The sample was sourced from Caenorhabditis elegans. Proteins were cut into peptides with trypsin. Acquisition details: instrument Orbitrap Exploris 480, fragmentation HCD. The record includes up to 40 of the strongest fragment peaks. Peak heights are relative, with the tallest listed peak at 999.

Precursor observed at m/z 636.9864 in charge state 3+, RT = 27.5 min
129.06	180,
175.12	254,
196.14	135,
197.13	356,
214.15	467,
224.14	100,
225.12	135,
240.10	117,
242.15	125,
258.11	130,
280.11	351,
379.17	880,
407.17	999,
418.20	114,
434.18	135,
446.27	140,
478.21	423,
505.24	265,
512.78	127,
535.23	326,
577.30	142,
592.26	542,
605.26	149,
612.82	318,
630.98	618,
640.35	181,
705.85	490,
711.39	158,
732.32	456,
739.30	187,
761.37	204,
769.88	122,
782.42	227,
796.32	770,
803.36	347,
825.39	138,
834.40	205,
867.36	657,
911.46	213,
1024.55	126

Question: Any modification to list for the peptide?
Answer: Yes. Modification(s): carbamidomethylation on H13.

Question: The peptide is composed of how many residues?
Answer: Residue count: 17.

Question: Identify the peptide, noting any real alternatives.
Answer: QIEQGEAELEAAH(cam)TVAR
P(correct): 90%

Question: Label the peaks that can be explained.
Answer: y1 +R = 175.12, y4 +TVA = 446.27, y5 +H(cam) = 640.35, y6 +A = 711.39, y7 +A = 782.42, y8 +E = 911.46, y9 +L = 1024.55, y9++ = 512.78, y10++ +E = 577.30, y11++ +A = 612.82, y13++ +GE = 705.85, y14++ +Q = 769.88, y15++ +E = 834.40, b2 +QI = 242.15, y14-NH3++ = 761.37, y15-H2O++ = 825.39, b2-H2O = 224.14, b2-NH3 = 225.12, a2 = 214.15, precursor-H2O+++ = 630.98, internal-GEA-H2O = 240.10, internal-GEA = 258.11

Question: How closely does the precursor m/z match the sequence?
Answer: m/z (calc) = 636.9852; error = +1.9 ppm.

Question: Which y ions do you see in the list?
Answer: y1, y4, y5, y6, y7, y8, y9, y10, y11, y13, y14 and y15.

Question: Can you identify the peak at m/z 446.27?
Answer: Peak m/z 446.27 -> y4: the last 4 residues (TVAR), charge 1+.

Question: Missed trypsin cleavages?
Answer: Count: 0.